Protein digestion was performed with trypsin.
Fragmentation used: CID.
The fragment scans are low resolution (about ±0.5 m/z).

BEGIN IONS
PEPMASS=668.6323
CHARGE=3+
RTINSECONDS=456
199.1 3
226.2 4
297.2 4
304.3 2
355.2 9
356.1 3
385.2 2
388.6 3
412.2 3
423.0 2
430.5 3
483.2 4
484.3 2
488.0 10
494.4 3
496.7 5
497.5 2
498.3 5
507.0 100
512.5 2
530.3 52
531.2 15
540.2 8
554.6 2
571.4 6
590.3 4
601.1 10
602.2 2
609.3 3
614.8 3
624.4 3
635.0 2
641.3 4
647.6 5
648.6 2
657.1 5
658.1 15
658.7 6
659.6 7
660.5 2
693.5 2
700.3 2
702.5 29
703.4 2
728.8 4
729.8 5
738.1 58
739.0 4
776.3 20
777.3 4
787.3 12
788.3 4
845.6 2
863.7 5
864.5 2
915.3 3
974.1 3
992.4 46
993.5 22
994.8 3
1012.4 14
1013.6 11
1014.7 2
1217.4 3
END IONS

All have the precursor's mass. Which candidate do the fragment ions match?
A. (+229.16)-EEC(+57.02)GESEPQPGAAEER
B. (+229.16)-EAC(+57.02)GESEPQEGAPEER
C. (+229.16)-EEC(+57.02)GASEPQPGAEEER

The answer is B, (+229.16)-EAC(+57.02)GESEPQEGAPEER. Tally of matched b and y ions: 4 for A, 17 for B and 13 for C.

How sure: firm, 99%
Ion assignments: 304.3 y2, 530.3 y4, 601.1 y5, 658.1 y6, 787.3 y7, 1012.4 y9, 507.0 y9++, 571.4 y10++, 614.8 y11++, 590.3 b3, 776.3 b5, 992.4 b7, 1217.4 b9, 609.3 b9++, 702.5 b11++, 738.1 b12++, 641.3 y6-NH3, 412.2 b2-H2O, 531.2 y4 isotope, 602.2 y5 isotope, 777.3 b5 isotope, 788.3 y7 isotope, 993.5 b7 isotope, 1013.6 y9 isotope